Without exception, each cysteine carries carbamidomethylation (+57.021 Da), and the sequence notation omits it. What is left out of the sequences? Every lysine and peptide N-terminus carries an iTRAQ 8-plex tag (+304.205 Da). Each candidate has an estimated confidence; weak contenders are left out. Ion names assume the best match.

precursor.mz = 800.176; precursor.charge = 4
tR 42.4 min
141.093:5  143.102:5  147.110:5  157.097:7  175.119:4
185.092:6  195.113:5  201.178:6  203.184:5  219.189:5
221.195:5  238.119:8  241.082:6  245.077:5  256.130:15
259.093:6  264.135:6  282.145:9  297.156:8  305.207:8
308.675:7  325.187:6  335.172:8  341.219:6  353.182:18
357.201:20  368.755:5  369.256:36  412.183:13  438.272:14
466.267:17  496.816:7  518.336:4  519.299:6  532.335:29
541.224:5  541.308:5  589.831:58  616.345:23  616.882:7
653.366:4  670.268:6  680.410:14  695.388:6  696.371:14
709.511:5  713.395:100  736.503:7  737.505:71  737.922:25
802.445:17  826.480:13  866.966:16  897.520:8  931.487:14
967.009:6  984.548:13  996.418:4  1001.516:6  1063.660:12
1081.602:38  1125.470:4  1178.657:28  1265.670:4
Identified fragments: 175.119 y1+; 616.345 y6+; 308.675 y6++; 713.395 y7+; 357.201 y7++; 826.480 y8+; 897.520 y9+; 984.548 y10+; 1081.602 y11+; 541.308 y11++; 1178.657 y12+; 589.831 y12++; 1265.670 y13+; 737.505 b1+; 369.256 b1++; 496.816 b4++; 1063.660 b5+; 532.335 b5++; 680.410 b8++; 737.922 b9++; 802.445 b10++; 866.966 b11++; 931.487 b12++; 967.009 b13++; 695.388 y7-H2O+; 696.371 y7-NH3+; 1001.516 b14-H2O++; 709.511 a1+; 157.097 internal SP-CO; 185.092 internal SP; 195.113 internal PP; 238.119 internal PGT-H2O; 241.082 internal EE-H2O; 245.077 internal DE; 256.130 internal PGT; 259.093 internal EE; 264.135 internal SPP-H2O; 282.145 internal SPP; 297.156 internal PAQ; 353.182 internal ASPP; 412.183 internal PAQD; 466.267 internal PPSAL; 541.224 internal PAQDE; 670.268 internal PAQDEE
First choice: KPGTAPAQDEEEASPPSALPPGLSSR
Confidence: high, 99%
Mods: only the fixed ones | Intensity explained: 86% | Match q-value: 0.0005 | Residues whose order the peaks leave open: P2-T4, P6-Q8, P21-S25

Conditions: Source organism: Sus scrofa domesticus. Sample details: run type: fraction series; strain: Duroc x Landrace x Large White crossbred; material: longissimus dorsi skeletal muscle; multiplexed diets: control (1.31% lysine), lysine deficiency (0.83% lysine), lysine rescue, pooled reference; fraction: 10. Digestion enzyme: trypsin. Note that the data were acquired on Orbitrap Fusion with HCD fragmentation.